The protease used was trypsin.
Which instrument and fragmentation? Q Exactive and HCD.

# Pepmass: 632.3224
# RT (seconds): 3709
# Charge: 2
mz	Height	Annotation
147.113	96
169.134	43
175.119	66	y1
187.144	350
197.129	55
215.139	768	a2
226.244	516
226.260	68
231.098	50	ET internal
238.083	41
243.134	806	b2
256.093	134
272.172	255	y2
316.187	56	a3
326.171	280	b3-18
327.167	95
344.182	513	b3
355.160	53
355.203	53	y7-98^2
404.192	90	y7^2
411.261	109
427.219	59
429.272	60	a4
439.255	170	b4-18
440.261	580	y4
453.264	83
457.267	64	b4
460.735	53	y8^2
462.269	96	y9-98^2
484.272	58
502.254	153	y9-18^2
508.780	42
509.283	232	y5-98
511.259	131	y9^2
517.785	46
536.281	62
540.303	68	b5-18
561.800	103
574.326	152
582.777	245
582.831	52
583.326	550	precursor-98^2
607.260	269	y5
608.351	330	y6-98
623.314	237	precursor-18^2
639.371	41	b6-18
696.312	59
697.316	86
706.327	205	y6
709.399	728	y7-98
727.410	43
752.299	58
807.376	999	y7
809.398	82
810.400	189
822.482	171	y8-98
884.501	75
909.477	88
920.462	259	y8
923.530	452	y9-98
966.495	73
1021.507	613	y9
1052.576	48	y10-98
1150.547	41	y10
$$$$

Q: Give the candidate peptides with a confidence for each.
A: LETITVS[+79.9663]PAPR, secure, 99%

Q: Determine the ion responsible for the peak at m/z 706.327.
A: The ion y6 accounts for m/z 706.327: the last 6 residues (VSPAPR), charge 1+.

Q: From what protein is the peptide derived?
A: Transcription initiation factor TFIID subunit 5 (TAF5, Q6S7B0), residues 297 to 307 (shared; other genes: 1).